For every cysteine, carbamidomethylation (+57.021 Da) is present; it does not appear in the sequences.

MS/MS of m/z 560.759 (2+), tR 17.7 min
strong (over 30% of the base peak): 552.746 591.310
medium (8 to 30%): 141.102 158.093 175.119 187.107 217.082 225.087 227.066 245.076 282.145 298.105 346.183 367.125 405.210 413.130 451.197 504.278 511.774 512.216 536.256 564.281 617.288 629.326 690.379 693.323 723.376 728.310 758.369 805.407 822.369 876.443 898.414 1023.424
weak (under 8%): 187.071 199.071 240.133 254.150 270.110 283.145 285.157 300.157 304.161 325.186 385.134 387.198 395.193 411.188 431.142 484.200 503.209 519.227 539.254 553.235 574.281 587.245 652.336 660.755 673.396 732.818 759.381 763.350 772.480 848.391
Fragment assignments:
158.093	y(1)-NH3
175.119	y(1)
187.071	DA internal
187.107	VS internal
217.082	a(2)
227.066	b(2)-H2O
245.076	b(2)
298.105	b(3)-H2O
304.161	y(2)
387.198	y(3)-H2O
405.210	y(3)
413.130	b(4)-H2O
431.142	b(4)
504.278	y(4)
574.281	y(5)-NH3
591.310	y(5)
690.379	y(6)
805.407	y(7)
876.443	y(8)
Sequence: EDADVSVTQ(+0.98)R [99%]
Modifications: deamidation on Q9
Theoretical neutral mass: 1119.5044 Da
Organism: Homo sapiens

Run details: The sample is from Homo sapiens. Recorded for this sample: run type: fraction series; strain: Jurkat; material: cell lysate; extract: ubiquitinated peptides (COFRADIC enrichment); method: Q Exactive. The digest was prepared with trypsin. Ions fragmented via HCD.